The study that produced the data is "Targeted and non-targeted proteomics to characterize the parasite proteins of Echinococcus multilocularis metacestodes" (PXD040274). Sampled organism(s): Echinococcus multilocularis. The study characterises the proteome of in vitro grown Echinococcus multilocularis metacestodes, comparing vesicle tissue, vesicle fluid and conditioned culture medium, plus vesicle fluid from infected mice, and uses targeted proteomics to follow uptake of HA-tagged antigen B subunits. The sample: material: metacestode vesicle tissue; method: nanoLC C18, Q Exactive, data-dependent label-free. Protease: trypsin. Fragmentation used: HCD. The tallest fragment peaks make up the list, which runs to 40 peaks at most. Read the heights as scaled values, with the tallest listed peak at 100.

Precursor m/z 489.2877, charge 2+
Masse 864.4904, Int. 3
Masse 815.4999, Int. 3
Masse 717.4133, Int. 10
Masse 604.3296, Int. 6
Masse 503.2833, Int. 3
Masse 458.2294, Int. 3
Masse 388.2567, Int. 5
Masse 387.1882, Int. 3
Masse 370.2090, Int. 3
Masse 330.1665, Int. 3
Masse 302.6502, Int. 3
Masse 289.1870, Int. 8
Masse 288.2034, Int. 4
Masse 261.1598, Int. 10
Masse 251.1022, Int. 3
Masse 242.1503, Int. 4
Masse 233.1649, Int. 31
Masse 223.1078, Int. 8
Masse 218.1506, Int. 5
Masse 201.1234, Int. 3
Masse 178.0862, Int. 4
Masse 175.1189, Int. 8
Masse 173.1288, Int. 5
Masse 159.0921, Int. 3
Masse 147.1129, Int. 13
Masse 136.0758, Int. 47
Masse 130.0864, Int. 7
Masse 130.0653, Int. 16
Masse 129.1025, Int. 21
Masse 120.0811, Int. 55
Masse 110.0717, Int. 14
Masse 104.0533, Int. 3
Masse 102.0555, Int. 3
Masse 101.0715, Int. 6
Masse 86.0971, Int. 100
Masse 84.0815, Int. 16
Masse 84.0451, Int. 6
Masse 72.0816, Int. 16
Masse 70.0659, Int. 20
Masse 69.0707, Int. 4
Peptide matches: {"IFLTDVAAK": 0.99}
PTMs: none
Calculated mass: 976.5593 Da
Error: +1.5 ppm
Bonds covered: 8 of 8
Protein match: 26S proteasome regulatory subunit RPN3 (EmuJ_000395500, A0A068Y3Q4)
Location: 381-389
Species: Echinococcus multilocularis
Fragment assignments:
86.0971 L/I immonium
120.0811 F immonium
233.1649 a2+
129.1025 y1-H2O+
72.0816 V immonium
84.0815 K-NH3 immonium
147.1129 y1+
717.4133 y7+
261.1598 b2+
289.1870 y3+
130.0864 y1-NH3+
604.3296 y6+
388.2567 y4+
218.1506 y2+
242.1503 internal VAA
330.1665 internal LTD
201.1234 y2-NH3+
864.4904 y8+
387.1882 internal TDVA
503.2833 y5+